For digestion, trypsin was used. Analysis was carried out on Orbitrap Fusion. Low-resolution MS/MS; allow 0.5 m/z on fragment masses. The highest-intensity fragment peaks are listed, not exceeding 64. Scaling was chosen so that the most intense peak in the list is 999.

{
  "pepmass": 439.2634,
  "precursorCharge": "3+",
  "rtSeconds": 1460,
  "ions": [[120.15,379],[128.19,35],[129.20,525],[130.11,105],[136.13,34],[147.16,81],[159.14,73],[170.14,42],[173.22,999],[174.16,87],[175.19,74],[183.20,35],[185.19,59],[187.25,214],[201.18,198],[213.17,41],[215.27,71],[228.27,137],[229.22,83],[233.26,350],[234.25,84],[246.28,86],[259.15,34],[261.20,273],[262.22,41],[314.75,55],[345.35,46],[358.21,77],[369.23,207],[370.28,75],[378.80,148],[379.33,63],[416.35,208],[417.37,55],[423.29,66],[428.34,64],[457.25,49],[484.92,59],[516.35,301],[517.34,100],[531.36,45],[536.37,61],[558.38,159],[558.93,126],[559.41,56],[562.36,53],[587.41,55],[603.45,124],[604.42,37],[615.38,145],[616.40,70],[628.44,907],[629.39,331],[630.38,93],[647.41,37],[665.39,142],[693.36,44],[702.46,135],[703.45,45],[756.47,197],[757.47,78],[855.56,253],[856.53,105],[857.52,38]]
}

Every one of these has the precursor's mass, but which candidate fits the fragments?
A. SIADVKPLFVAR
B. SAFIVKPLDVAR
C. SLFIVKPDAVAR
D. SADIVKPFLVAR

C = SLFIVKPDAVAR.

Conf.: 0.99
Labelled peaks: 173.22 is a2, 628.44 is y6, 120.15 is immonium F, 629.39 is y6 iso1, 855.56 is y8, 416.35 is y4, 201.18 is b2, 756.47 is y7, 558.38 is y10²⁺, 378.80 is y7²⁺, 228.27 is y2-H2O, 856.53 is y8 iso1, 246.28 is y2, 757.47 is y7 iso1, 428.34 is y8²⁺, 484.92 is y9²⁺, 314.75 is y6²⁺, 417.37 is y4 iso1, 345.35 is y3, 531.36 is y5, 183.20 is b2-H2O